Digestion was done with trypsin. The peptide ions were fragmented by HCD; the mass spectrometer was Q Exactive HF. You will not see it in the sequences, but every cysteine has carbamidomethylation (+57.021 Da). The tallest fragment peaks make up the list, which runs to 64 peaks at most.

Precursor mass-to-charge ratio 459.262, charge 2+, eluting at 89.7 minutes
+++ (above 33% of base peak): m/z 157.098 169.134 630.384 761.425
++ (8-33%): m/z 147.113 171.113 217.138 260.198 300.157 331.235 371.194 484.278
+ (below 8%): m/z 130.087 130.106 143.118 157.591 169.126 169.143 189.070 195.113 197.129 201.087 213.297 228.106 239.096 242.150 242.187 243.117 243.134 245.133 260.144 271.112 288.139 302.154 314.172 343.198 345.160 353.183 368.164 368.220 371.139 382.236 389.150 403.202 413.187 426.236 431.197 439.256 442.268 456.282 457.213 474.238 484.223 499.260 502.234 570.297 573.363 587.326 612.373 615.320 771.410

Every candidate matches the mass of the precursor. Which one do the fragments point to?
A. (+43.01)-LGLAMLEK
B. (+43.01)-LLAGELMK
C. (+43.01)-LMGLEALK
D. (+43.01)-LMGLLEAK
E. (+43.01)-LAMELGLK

(+43.01)-LMGLEALK, option C.

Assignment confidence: probable, 90%
Fragment assignments:
  630.384 y6
  761.425 y7
  157.098 b1
  371.194 internal GLEA
  331.235 y3
  260.198 y2
  147.113 y1
  300.157 internal GLE
  171.113 internal GL
  573.363 y5
  143.118 internal GL-CO
  302.154 internal MGL
  130.087 y1-NH3
  442.268 y4-H2O
  345.160 b3
  314.172 internal LEA
  201.087 internal EA
  288.139 b2
  431.197 internal MGLE
  189.070 internal MG
  242.187 y2-H2O
  771.410 b7
  243.134 internal LE
  260.144 a2
  612.373 y6-H2O